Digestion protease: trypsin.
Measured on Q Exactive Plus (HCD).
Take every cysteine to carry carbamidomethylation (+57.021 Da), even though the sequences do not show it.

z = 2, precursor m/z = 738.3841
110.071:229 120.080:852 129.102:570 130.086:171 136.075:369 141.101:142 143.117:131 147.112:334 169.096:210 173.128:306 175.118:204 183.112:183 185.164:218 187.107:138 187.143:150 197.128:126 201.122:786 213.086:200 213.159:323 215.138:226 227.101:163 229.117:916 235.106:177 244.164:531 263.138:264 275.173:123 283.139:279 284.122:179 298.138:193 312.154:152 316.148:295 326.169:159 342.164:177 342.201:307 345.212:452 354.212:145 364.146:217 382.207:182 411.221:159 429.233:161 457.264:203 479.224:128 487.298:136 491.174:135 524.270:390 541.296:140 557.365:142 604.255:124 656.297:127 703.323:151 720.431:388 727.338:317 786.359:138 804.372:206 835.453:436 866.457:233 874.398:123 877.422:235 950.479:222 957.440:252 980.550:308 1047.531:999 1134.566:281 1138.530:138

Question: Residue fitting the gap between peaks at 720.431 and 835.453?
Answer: For a gap of 115.022, the match is asparagine (N) with deamidation, with residue mass 115.027.

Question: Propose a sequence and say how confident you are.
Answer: IDLSPDN[+0.9840]YLVTPK
Reliability: very strong

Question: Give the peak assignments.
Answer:
y1: 147.112
y2: 244.164
y3: 345.212
y5: 557.365
y6: 720.431
y7: 835.453
y8: 950.479
y9: 1047.531
y9++: 524.270
y10: 1134.566
b2: 229.117
b3: 342.201
b4: 429.233
y1-H2O: 129.102
y1-NH3: 130.086
b4-H2O: 411.221
a2: 201.122
internal LV-CO: 185.164
internal PD: 213.086
internal LV: 213.159
internal DLS-H2O: 298.138
internal DLS: 316.148
internal PDN[+0.9840]Y: 491.174
internal PDN[+0.9840]YL: 604.255
internal PDN[+0.9840]YLV: 703.323
imm. Y: 136.075